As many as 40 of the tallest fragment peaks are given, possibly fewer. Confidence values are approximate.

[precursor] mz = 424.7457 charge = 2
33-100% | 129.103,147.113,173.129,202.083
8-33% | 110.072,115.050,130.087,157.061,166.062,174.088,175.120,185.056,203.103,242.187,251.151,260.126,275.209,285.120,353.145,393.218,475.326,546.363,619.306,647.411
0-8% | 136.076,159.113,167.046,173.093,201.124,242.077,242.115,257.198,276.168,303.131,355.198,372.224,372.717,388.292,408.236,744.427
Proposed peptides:
- SNTASLKK: confident
Formula: C35H65N11O13; Monoisotopic mass: 847.4763 Da; Precursor mass error: +0.6 ppm; Matched intensity: 68%; Bonds covered: 6 of 7; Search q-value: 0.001; Neutral mass: 847.477 Da; Residues the ladder does not order: S1-N2
Ions assigned: 129.103 y1-H2O+, 130.087 y1-NH3+, 147.113 y1+, 173.093 internal-TA, 173.129 internal-SL-CO, 174.088 a2+, 185.056 b2-NH3+, 201.124 internal-SL, 202.083 b2+, 242.115 internal-TAS-H2O, 242.187 internal-LK, 257.198 y2-H2O+, 260.126 internal-TAS, 275.209 y2+, 285.120 b3-H2O+, 303.131 b3+, 372.224 y7-H2O++, 372.717 y7-NH3++, 388.292 y3+, 475.326 y4+, 546.363 y5+, 647.411 y6+, 744.427 y7-NH3+

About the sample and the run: Recorded for this sample: organism: human gut metagenome; material: feces; clinical group: healthy. The peptides result from digestion with trypsin. The instrument was orbitrap, and the fragmentation method was HCD.